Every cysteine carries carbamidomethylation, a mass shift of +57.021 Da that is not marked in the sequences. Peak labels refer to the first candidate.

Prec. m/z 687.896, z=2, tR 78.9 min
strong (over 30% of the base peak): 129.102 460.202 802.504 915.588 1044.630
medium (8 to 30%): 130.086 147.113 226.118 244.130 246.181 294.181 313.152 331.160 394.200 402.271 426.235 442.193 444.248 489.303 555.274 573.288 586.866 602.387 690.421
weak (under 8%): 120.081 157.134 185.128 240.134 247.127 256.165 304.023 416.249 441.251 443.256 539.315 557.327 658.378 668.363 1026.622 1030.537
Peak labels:
y1 +K	147.113
y2 +V	246.181
y4 +GV	402.271
y5 +S	489.303
y6 +L	602.387
y8 +IS	802.504
y9 +L	915.588
y10 +E	1044.630
y11 2+ +K	586.866
b3 +SDK	331.160
b4 +E	460.202
b5 +L	573.288
b10	1030.537
y1-H2O	129.102
y1-NH3	130.086
y10-H2O	1026.622
b3-H2O	313.152
b4-H2O	442.193
b5-H2O	555.274
b6-H2O	668.363
int(DK)	244.130
int(GVV)	256.165
Candidate: SDKELISLSGVVK
How sure: 99%
Competing matches: none
Modifications: none; Formula: C60H107N15O21; Theoretical neutral mass: 1373.7766 Da; Backbone bonds with an ion: 10 of 12

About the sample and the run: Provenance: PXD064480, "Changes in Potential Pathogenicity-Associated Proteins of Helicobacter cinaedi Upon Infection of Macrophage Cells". The sample under study is from Helicobacter cinaedi CCUG 18818 = ATCC BAA-847. Proteolysis was carried out with trypsin. Recorded on Q Exactive HF.